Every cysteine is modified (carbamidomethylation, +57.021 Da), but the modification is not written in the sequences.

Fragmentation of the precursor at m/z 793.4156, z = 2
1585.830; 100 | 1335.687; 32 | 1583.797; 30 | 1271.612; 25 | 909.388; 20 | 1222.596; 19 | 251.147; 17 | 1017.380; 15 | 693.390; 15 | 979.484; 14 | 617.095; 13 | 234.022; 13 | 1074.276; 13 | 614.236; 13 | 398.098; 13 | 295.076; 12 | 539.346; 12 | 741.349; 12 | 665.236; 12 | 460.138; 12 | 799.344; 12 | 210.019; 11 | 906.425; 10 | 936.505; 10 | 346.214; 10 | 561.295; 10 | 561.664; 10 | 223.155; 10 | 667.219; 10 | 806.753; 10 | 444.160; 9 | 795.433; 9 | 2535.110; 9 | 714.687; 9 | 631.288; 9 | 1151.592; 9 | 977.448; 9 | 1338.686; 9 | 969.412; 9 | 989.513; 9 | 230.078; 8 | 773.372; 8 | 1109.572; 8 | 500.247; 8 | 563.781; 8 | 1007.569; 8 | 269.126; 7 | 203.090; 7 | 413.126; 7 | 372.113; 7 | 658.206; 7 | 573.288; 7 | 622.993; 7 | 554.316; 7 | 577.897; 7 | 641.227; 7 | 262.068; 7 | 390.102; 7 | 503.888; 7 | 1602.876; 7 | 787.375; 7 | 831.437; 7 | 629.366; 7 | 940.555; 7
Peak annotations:
y11 1222.596
y12 1335.687
b2 251.147
b9 979.484
b10++ 563.781
a2 223.155
precursor 1585.830
First choice: HLLSAEAQEFLATR, 0.90
Mass error: -5.9 ppm | Matched intensity: 26% | Cleavages seen: 4 of 13 | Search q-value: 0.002 | Source protein: ABC-type transport system periplasmicsubstrate-binding protein (ibp, Q9HR04) | Location: 321-334 | Organism: Halobacterium salinarum

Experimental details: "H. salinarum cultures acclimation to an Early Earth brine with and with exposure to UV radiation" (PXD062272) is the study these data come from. The biological source of the sample is Halobacterium salinarum NRC-1. The study tests whether acclimation of Halobacterium salinarum to Early Earth and Mars analogue brines changes cell envelope composition and affects how well envelope proteins survive UV irradiation in brine. Cell envelope extracts from control and brine-acclimated cultures were incubated in a chaotropic brine (E2), with or without UV exposure, and their proteins were profiled by LC-MS/MS. Experimental condition: strain: NRC-1; material: cell envelope extract; extract: cell envelope proteins, tryptic digest. Proteins were cut into peptides with trypsin. Source instrument: maXis.